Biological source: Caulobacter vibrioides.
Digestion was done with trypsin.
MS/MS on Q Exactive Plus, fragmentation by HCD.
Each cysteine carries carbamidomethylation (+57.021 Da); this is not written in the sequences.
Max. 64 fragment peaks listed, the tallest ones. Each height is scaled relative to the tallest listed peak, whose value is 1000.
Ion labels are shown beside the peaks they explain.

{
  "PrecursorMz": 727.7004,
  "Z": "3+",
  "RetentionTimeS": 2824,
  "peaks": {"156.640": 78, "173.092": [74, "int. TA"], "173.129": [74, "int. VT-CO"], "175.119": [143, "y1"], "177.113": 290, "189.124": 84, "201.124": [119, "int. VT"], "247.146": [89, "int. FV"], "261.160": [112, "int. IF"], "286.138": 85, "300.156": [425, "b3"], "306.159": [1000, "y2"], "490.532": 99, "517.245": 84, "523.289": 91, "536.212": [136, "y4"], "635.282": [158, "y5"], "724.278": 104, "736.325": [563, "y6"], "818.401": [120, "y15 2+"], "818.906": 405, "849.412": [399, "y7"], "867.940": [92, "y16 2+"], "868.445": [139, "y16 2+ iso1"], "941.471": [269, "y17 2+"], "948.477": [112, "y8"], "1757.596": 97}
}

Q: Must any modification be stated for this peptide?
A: No, none to report.

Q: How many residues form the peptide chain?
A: The peptide is 20 residues long.

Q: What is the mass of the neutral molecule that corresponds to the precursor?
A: That works out to 2180.079 Da: (m/z − 1.00728) × 3.

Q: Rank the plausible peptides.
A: ADIFVTATGNKDVITVDDMR
Assignment confidence: 0.99

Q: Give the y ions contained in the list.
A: y1, y2, y4, y5, y6, y7, y8, y15, y16 and y17.

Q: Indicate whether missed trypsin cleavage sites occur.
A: 1, after K11.

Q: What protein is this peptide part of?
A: Adenosylhomocysteinase (ahcY, Q9ABH0), residues 302 to 321.

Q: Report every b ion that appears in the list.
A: b3.